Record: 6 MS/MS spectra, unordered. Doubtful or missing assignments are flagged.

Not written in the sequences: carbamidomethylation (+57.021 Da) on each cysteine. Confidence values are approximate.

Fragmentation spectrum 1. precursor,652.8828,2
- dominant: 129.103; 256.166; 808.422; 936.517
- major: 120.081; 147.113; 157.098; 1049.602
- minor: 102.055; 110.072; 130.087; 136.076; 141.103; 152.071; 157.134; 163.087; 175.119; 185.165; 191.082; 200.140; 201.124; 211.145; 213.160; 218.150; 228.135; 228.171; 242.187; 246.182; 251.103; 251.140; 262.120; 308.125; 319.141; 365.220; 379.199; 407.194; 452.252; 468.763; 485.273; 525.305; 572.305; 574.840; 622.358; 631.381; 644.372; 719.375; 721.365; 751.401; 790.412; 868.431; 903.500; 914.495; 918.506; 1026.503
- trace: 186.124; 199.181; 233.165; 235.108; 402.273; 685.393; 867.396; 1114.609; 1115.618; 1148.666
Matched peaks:
147.113  y(1) +K
218.150  y(2) +A
365.220  y(3) +F
452.252  y(4) +S
622.358  y(6) +GL
751.401  y(7) +E
808.422  y(8) +G
936.517  y(9) +K
468.763  y(9)²⁺
1049.602  y(10) +I
525.305  y(10)²⁺
1148.666  y(11) +V
574.840  y(11)²⁺
129.103  y(1)-H2O
130.087  y(1)-NH3
200.140  y(2)-H2O
201.124  y(2)-NH3
790.412  y(8)-H2O
918.506  y(9)-H2O
185.165  internal VI-CO
186.124  internal KG
213.160  internal VI
235.108  internal SF
242.187  internal IK
102.055  imm E
120.081  imm F
Rank 1: (ac)-LVIKGEGLSFAK via the M+1 peak
Assignment confidence: 90%
Formula: C61H102N14O17; Monoisotopic mass: 1302.7547 Da; Cleavages seen: 10 of 11; Precursor neutral mass: 1303.751 Da (M+1 peak); Order taken from the database: G7-L8

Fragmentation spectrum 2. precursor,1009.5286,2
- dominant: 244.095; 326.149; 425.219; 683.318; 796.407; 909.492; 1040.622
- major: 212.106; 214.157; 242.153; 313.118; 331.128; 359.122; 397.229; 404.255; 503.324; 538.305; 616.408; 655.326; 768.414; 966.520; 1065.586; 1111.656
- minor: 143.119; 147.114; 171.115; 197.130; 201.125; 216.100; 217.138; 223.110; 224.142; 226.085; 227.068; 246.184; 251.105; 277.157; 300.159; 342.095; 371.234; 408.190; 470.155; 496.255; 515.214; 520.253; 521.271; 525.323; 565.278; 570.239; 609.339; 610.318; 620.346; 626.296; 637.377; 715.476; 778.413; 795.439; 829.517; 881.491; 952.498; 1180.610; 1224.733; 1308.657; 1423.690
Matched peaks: nothing assigned
Rank 1: none found
Precursor neutral mass: 2017.043 Da

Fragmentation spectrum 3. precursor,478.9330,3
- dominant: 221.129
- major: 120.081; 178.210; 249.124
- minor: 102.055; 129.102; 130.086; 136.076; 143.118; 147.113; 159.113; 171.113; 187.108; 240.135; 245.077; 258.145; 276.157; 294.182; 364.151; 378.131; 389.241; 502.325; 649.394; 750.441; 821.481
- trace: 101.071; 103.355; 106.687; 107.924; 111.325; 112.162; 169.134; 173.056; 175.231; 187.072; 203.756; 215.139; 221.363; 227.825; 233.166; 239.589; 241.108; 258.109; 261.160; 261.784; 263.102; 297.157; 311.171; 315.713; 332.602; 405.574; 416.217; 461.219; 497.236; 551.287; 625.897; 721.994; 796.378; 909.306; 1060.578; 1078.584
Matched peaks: nothing assigned
Rank 1: no peptide assigned
Precursor neutral mass: 1433.777 Da

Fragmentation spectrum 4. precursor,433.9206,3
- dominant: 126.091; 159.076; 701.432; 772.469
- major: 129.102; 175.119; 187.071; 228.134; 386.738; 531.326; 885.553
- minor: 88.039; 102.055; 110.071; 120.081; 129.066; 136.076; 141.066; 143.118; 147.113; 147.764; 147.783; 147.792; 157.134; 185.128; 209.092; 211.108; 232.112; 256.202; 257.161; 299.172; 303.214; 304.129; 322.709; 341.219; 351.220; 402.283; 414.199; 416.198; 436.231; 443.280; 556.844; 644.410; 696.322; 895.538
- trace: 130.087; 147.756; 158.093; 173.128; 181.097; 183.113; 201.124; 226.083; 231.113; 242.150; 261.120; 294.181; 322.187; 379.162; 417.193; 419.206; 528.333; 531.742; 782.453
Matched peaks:
175.119  y(1) +R
303.214  y(2) +K
402.283  y(3) +V
531.326  y(4) +E
644.410  y(5) +L
322.709  y(5)²⁺
701.432  y(6) +G
351.220  y(6)²⁺
772.469  y(7) +A
386.738  y(7)²⁺
885.553  y(8) +I
443.280  y(8)²⁺
414.199  b(4)
158.093  y(1)-NH3
257.161  y(4)-H2O²⁺
129.066  internal AG
157.134  internal IA-CO
185.128  internal IA
242.150  internal IAG
88.039  imm D
102.055  imm E
Rank 1: (ac)-DAGKIAGLEVKR via the M+1 peak
Assignment confidence: 80%
Alternatives: DAGK(ac)IAGLEVKR via the M+1 peak (confidence 15%)
Localization is not certain.
Precursor neutral mass: 1298.740 Da (M+1 peak)

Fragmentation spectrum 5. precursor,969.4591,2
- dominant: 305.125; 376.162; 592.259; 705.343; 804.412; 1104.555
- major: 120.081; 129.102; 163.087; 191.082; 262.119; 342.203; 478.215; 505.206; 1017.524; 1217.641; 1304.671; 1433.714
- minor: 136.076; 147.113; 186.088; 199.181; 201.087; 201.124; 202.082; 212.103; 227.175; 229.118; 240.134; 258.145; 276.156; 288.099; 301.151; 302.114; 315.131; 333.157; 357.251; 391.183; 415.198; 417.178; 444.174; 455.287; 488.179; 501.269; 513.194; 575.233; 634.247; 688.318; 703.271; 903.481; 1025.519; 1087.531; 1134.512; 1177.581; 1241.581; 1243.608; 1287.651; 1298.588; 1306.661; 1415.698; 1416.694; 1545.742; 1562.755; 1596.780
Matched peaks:
147.113  y(1) +K
276.156  y(2) +E
391.183  y(3) +D
478.215  y(4) +S
592.259  y(5) +N
705.343  y(6) +L
804.412  y(7) +V
903.481  y(8) +V
1017.524  y(9) +N
1104.555  y(10) +S
1217.641  y(11) +L
1304.671  y(12) +S
1433.714  y(13) +E
1562.755  y(14) +E
129.102  y(1)-H2O
258.145  y(2)-H2O
575.233  y(5)-NH3
688.318  y(6)-NH3
1087.531  y(10)-NH3
1287.651  y(12)-NH3
1415.698  y(13)-H2O
1416.694  y(13)-NH3
1545.742  y(14)-NH3
201.087  internal AE
201.124  internal SL
202.082  internal SN
301.151  internal SNV
120.081  imm F
Rank 1: (ac)-FN(deam)AEESLSNVVLNSDEK
Assignment confidence: 90%
Formula: C82H128N20O34; Monoisotopic mass: 1936.8902 Da; Cleavages seen: 14 of 16; Precursor neutral mass: 1936.904 Da; Order taken from the database: F1-A3

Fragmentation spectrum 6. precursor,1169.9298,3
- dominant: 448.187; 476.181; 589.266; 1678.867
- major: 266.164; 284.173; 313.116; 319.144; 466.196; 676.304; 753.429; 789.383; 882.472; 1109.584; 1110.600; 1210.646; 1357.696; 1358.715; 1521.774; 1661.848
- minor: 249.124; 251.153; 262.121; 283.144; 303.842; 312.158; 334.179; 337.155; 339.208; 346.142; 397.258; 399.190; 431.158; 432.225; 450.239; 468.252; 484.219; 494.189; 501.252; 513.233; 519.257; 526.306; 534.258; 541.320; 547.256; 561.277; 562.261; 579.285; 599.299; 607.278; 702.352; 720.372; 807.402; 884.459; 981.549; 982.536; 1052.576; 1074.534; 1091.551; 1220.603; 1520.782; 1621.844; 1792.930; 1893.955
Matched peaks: nothing assigned
Rank 1: no peptide assigned
Precursor neutral mass: 3506.768 Da

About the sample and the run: The material is from Borreliella burgdorferi. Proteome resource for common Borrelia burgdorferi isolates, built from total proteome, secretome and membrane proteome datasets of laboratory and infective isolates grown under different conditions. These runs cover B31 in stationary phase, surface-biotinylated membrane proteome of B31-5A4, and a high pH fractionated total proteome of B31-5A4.